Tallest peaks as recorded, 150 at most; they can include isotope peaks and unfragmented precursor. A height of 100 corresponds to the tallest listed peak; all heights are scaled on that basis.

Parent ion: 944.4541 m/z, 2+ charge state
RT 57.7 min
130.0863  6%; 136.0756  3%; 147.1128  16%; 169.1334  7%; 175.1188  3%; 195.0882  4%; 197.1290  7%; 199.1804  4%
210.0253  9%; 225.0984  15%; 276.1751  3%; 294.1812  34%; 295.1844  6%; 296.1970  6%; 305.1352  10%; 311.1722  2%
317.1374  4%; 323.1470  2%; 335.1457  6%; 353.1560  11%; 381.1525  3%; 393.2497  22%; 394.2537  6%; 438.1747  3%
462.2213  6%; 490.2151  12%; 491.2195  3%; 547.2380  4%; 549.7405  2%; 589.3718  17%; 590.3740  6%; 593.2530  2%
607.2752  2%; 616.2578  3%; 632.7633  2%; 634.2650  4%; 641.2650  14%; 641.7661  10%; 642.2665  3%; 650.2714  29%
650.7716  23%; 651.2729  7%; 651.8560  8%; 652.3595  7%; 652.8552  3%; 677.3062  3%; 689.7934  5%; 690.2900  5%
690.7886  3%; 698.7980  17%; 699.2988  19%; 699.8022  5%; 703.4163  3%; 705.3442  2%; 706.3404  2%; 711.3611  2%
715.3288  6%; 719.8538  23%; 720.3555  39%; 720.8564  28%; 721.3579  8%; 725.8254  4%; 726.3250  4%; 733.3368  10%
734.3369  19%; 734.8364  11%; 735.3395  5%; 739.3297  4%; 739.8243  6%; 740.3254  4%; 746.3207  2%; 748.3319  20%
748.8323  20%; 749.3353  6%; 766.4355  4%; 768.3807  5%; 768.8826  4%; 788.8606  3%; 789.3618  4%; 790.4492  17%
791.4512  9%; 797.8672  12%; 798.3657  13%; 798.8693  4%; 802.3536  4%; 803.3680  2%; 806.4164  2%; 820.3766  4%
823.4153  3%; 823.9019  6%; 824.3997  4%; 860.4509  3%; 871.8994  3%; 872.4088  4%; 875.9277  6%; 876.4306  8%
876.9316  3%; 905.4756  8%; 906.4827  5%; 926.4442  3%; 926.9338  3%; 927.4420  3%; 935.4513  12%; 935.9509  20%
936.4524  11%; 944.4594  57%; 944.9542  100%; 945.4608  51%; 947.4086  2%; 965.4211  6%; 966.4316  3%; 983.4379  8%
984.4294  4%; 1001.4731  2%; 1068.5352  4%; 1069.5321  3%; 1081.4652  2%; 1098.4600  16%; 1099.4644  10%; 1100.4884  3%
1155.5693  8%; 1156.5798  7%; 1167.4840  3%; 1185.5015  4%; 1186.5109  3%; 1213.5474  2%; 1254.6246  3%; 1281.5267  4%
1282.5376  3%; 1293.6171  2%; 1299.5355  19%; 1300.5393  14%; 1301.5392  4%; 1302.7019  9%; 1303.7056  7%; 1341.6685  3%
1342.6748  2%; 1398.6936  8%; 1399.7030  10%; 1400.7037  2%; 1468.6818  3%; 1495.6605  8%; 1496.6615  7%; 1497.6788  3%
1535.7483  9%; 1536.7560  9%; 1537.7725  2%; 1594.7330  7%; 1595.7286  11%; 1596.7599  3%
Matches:
1) HSQHGSVSYN[Deamidated]SNPVVFK: confident
Theoretical neutral mass: 1886.8911 Da | Mass error: +1.3 ppm | Intensity explained: 78% | Bond coverage: 16 of 16 | Protein match: Filaggrin (FLG, P20930) | Protein's organism: Homo sapiens | Stretches of unproven order: none
Identified fragments: y1 (147.11) | y2 (294.18) | y3 (393.25) | y5 (589.37) | y6 (703.42) | y7 (790.45) | y8 (905.48) | y9 (1068.54) | y10 (1155.57) | y11 (1254.62) | y12 (1341.67) | y13 (1398.69) | y14 (1535.75) | y14++ (768.38) | y16++ (875.93) | b2 (225.10) | b3 (353.16) | b4 (490.22) | b5 (547.24) | b6 (634.27) | b7 (733.34) | b8 (820.38) | b9 (983.44) | b10 (1098.46) | b10++ (549.74) | b11 (1185.50) | b11++ (593.25) | b12 (1299.54) | b12++ (650.27) | b13++ (698.80) | b14 (1495.66) | b14++ (748.33) | b15 (1594.73) | b15++ (797.87) | y1-NH3 (130.09) | y15-NH3++ (823.90) | b3-H2O (335.15) | b6-H2O (616.26) | b7-H2O (715.33) | b8-H2O (802.35) | b9-H2O (965.42) | b11-H2O (1167.48) | b12-H2O (1281.53) | b12-H2O++ (641.27) | b13-H2O++ (689.79) | b13-NH3++ (690.29) | b14-H2O++ (739.33) | b14-NH3++ (739.82) | b15-H2O++ (788.86) | b15-NH3++ (789.36) | a4 (462.22) | a7 (705.34) | precursor-H2O++ (935.45) | precursor-NH3++ (935.95) | precursor++ (944.46) | internal PV-CO (169.13) | internal HG (195.09) | internal PV (197.13) | internal PVV (296.20) | internal NPV (311.17) | internal QHG (323.15) | Y immonium (136.08) | y2 isotope (295.18) | y3 isotope (394.25) | b4 isotope (491.22) | y5 isotope (590.37) | b12-H2O++ isotope (641.77) | b12-H2O++ 2nd isotope (642.27) | b12++ isotope (650.77) | b12++ 2nd isotope (651.27) | b13-NH3++ isotope (690.79) | b13++ isotope (699.30) | b13++ 2nd isotope (699.80) | b14-NH3++ isotope (740.33) | b14++ isotope (748.83) | b14++ 2nd isotope (749.34) | y14++ isotope (768.88) | y7 isotope (791.45) | b15++ isotope (798.37) | b15++ 2nd isotope (798.87) | y15-NH3++ isotope (824.40) | y16++ isotope (876.43) | y16++ 2nd isotope (876.93) | y8 isotope (906.48) | precursor-NH3++ isotope (936.45) | precursor++ isotope (944.95) | precursor++ 2nd isotope (945.46) | b9-H2O isotope (966.43) | y9 isotope (1069.53) | b10 isotope (1099.46) | y10 isotope (1156.58) | b11 isotope (1186.51) | b12-H2O isotope (1282.54) | b12 isotope (1300.54) | b12 2nd isotope (1301.54) | y12 isotope (1342.67) | y13 isotope (1399.70) | y13 2nd isotope (1400.70) | b14 isotope (1496.66) | y14 isotope (1536.76) | y14 2nd isotope (1537.77) | b15 isotope (1595.73)

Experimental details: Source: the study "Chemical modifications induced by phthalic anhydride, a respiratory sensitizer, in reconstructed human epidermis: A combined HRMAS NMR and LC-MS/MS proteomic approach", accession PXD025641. The sample under study is from Homo sapiens. Sample conditions: material: reconstructed human epidermis. The protein sample was treated with trypsin for digestion. Which instrument? Q Exactive HF.